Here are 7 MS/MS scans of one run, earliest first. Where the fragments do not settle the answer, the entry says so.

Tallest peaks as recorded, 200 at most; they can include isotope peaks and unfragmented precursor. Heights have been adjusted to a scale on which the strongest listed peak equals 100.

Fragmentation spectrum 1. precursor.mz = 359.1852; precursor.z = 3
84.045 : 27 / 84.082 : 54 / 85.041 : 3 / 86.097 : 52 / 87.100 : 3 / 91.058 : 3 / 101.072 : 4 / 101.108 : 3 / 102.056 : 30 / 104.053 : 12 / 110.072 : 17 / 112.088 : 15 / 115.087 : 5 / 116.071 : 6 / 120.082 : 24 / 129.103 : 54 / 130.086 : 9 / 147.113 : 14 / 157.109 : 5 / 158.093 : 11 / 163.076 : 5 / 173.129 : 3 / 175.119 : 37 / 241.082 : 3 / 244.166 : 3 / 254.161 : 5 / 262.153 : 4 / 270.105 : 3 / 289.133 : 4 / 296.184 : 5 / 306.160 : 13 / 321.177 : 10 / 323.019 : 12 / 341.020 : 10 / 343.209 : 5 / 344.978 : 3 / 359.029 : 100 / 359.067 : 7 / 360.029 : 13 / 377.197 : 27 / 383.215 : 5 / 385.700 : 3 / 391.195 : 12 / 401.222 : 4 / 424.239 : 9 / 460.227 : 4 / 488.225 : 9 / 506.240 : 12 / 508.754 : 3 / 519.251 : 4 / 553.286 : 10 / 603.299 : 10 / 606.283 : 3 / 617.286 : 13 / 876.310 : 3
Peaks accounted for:
175.119 → y1
102.056 → Imm-E
84.045 → Imm-E-H2O
377.197 → y3
112.088 → Imm-R-NH3
306.160 → y2
104.053 → Imm-M
506.240 → y4
158.093 → y1-NH3
553.286 → b4-NH3
424.239 → b3-NH3
488.225 → y4-H2O
157.109 → b2^2
296.184 → b2-NH3
460.227 → y7^2
101.072 → Imm-Q
289.133 → y2-NH3
385.700 → b6^2
Leading candidate: RRQEEAMR
Probability correct: 99%
Modified residues: none | Elemental formula: C41H74N18O14S | Explained intensity: 33% | Protein match: Protein TANC2 (Tanc2, A2A690) | Organism: Mus musculus

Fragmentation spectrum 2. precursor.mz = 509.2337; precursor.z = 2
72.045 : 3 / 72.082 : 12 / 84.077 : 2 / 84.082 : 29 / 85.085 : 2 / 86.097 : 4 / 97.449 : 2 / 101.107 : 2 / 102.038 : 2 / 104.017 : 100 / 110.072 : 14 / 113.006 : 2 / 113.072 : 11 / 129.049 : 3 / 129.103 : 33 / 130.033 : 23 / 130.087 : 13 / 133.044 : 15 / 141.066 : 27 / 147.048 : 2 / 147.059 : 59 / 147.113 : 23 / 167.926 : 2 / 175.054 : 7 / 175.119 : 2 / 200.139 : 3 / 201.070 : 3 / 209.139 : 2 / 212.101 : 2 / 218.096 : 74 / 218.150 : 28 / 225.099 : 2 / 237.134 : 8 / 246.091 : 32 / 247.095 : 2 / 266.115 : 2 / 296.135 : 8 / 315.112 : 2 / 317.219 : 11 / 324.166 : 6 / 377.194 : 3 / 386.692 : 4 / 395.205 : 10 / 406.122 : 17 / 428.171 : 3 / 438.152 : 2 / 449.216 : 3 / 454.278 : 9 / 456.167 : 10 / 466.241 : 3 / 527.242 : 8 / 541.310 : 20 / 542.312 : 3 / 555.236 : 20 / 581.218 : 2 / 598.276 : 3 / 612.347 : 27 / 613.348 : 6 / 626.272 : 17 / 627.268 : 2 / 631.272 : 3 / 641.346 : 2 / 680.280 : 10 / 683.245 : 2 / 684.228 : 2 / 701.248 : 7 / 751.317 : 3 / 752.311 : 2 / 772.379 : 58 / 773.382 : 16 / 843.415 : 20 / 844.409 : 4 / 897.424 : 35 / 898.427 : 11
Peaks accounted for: nothing assigned
Leading candidate: none found

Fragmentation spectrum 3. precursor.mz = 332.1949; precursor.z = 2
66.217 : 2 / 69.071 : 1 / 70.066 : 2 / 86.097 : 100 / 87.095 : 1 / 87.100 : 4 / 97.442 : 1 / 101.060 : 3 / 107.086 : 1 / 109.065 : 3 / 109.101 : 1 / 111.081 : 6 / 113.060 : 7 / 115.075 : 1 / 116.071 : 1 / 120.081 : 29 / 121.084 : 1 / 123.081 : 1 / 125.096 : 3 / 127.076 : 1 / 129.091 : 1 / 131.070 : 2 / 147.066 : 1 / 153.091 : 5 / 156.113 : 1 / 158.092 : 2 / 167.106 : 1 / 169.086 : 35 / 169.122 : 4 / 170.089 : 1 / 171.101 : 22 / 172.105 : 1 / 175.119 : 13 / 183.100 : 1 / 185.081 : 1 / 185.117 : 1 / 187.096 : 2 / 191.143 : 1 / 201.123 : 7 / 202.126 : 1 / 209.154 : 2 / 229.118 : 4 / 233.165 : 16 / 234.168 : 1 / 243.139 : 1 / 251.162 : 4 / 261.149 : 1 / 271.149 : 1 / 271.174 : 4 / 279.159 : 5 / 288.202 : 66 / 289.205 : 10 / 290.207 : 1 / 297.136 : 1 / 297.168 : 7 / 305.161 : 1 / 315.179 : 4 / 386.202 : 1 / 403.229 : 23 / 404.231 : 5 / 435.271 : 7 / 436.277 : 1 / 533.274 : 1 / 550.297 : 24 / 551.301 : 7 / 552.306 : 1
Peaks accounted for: nothing assigned
Leading candidate: not identified

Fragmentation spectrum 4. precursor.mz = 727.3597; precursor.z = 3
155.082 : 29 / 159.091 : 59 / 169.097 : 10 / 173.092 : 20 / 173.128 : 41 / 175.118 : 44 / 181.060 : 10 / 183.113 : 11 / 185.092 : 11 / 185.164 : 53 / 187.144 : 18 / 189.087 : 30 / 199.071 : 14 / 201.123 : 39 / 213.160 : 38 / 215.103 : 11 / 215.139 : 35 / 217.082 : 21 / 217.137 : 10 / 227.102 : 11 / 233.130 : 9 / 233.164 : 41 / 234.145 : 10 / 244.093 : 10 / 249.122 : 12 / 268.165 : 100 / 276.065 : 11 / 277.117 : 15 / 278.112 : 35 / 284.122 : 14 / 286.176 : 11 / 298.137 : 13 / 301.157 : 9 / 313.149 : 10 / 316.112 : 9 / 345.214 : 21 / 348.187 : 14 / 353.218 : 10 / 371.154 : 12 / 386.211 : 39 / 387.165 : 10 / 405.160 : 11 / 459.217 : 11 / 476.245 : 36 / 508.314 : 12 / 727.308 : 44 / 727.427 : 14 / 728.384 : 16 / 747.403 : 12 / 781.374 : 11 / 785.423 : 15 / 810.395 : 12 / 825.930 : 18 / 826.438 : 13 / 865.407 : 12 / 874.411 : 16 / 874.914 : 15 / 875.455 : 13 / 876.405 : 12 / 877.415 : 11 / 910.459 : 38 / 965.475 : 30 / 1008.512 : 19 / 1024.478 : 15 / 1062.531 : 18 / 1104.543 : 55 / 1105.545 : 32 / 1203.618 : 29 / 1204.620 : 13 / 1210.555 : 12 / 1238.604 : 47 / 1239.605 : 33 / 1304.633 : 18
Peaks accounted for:
268.165 → b3-H2O
1104.543 → y10
910.459 → y8
476.245 → y4
1105.545 → y10 M+1
1203.618 → y11
155.082 → b2-H2O
173.092 → b2
874.411 → y17^2
874.914 → y17^2 M+1
348.187 → y3
1204.620 → y11 M+1
865.407 → y17-H2O^2
876.405 → b9
747.403 → y7
877.415 → b9 M+1
286.176 → b3
459.217 → y4-NH3
244.093 → DGA internal
234.145 → y2
Leading candidate: ATLFEDGAATVGHYTAVQNSK
Probability correct: 99%
Modified residues: none | Elemental formula: C95H146N26O33 | Explained intensity: 31% | Protein match: Cyclin-dependent kinase 5 activator 1 (Cdk5r1, P61809) | Organism: Mus musculus

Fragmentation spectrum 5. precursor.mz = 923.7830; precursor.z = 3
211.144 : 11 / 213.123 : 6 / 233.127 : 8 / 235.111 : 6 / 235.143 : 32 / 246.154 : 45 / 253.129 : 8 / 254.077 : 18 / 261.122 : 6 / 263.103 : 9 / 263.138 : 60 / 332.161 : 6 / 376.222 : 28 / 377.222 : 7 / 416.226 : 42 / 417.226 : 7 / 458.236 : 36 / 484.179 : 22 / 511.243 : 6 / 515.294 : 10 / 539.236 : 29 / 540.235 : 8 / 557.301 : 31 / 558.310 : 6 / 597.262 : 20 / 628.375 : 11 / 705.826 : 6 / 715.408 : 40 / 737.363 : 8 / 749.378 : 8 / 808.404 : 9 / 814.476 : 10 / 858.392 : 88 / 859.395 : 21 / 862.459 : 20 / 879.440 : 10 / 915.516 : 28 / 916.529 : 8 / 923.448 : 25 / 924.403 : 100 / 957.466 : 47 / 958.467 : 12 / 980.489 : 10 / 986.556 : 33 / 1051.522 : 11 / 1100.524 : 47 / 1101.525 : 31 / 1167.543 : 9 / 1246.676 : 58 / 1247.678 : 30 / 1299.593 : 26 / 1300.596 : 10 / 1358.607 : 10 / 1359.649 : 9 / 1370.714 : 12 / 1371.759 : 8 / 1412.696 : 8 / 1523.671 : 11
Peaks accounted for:
1246.676 → y12
416.226 → y4
715.408 → y7
986.556 → y10
1247.678 → y12 M+1
539.236 → b5
915.516 → y9
862.459 → b8
1523.671 → b14
628.375 → y6
515.294 → y5
814.476 → y8
749.378 → b7
540.235 → b5 M+1
417.226 → y4 M+1
511.243 → a5
332.161 → PYA internal
Leading candidate: AC[+57.0215]HGLPLINGQSC[+57.0215]DPYATVSLVGPSR
Probability correct: 90%
Modified residues: carbamidomethylation on C2 and carbamidomethylation on C13 | Elemental formula: C118H189N35O38S2 | Explained intensity: 29% | Protein match: Ras GTPase-activating protein 2 (Rasa2, P58069) | Organism: Mus musculus

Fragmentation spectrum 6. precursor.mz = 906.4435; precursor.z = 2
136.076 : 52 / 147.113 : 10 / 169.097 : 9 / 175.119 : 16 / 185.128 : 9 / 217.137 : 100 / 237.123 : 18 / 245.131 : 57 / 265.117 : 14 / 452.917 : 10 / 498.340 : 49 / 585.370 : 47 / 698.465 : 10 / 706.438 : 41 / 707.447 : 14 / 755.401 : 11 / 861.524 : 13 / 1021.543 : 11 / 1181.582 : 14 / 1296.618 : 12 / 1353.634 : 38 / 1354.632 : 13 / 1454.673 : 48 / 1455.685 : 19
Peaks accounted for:
217.137 → a2
245.131 → b2
136.076 → Imm-Y
498.340 → y4
1454.673 → y12
585.370 → y5
1353.634 → y11
1455.685 → y12 M+1
175.119 → y1
1181.582 → y9
1354.632 → y11 M+1
861.524 → y7
1296.618 → y10
1021.543 → y8
698.465 → y6
Leading candidate: MILTGDC[+57.0215]C[+57.0215]YLSPLLR
Probability correct: 99%
Modified residues: carbamidomethylation on C7 and carbamidomethylation on C8 | Elemental formula: C78H130N20O23S3 | Explained intensity: 79% | Protein match: Phospholipid phosphatase-related protein type 1 (Plppr1, Q8BFZ2) | Organism: Mus musculus

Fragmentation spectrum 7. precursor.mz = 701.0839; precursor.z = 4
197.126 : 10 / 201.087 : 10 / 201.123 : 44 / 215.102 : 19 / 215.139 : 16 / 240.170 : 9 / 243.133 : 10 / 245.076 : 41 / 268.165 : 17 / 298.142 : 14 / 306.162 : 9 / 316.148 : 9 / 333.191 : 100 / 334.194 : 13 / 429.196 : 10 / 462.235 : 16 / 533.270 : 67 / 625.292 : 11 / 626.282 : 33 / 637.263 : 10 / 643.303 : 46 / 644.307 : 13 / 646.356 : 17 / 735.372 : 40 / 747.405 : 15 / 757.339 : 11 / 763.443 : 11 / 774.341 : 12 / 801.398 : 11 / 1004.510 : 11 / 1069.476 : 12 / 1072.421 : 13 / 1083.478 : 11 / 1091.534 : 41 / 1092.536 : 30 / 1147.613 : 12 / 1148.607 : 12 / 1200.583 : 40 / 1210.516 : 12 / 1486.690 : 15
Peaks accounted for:
333.191 → y2
533.270 → y4
643.303 → b6
201.123 → TV internal
245.076 → DE internal
1091.534 → y10
626.282 → b6-NH3
1092.536 → y10 M+1
215.102 → b2
646.356 → y5
462.235 → y3
215.139 → TI internal
747.405 → y6
1486.690 → y14
298.142 → b3-H2O
1072.421 → b10-NH3
334.194 → y2 M+1
644.307 → b6 M+1
1069.476 → b21-H2O^2
774.341 → b7
625.292 → b6-H2O
1004.510 → y9
201.087 → AE internal
243.133 → EL internal
429.196 → ADEL internal
197.126 → TI-H2O internal
316.148 → b3
Leading candidate: VDTVNNMADELINSGHSDAATIAEWK
Probability correct: 90%
Modified residues: none | Elemental formula: C118H185N33O44S | Explained intensity: 76% | Protein match: Spectrin beta chain, non-erythrocytic 1 (Sptbn1, Q62261) | Organism: Mus musculus

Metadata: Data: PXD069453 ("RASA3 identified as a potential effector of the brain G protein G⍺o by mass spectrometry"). The sample was sourced from Mus musculus. Experimental condition: material: whole brain lysate immunoprecipitate; treatment: anti-Gαo IP, GTPγS; dose: 100 µM nucleotide; extract: gel plug in-gel tryptic digest. Protease for the digest: trypsin. Measurements were performed with Q Exactive Plus as the instrument.